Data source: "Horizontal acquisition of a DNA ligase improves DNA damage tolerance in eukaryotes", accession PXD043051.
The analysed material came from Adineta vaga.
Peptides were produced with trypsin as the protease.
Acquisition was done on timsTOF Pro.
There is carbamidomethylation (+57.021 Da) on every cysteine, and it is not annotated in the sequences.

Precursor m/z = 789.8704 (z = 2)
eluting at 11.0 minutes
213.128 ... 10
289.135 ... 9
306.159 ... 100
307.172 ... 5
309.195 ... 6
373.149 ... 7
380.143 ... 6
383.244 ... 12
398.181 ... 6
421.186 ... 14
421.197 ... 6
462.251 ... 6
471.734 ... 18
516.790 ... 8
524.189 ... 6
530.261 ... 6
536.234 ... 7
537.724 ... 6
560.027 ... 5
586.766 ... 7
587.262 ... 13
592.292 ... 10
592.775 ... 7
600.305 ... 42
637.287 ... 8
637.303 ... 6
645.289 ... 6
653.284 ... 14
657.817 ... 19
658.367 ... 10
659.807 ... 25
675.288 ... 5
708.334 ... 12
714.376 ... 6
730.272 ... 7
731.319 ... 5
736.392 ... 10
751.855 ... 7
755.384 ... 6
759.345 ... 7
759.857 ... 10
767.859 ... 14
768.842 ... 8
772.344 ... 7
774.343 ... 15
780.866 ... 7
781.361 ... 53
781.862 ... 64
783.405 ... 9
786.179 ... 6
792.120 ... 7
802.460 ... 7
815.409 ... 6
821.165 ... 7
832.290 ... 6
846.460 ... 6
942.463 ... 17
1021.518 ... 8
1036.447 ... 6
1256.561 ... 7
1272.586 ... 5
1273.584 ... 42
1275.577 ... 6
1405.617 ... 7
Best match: TYDKEHIRDDMR, 98%
Modified residues: none; Calculated mass: 1577.7256 Da; Matched intensity: 54%; Bonds covered: 6 of 11; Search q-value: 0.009; Neutral mass: 1577.726 Da
Peak annotations: [(289.135, "y2-NH3"), (306.159, "y2"), (380.143, "b3"), (421.186, "y3"), (471.734, "y7++"), (536.234, "internal-YDKE"), (600.305, "y9++"), (637.287, "b5"), (657.817, "y10++"), (675.288, "y5-NH3"), (774.343, "b6"), (780.866, "prec-H2O++"), (781.361, "prec-NH3++"), (781.862, "prec-NH3++ M+1"), (942.463, "y7"), (1256.561, "b10-NH3"), (1273.584, "b10")]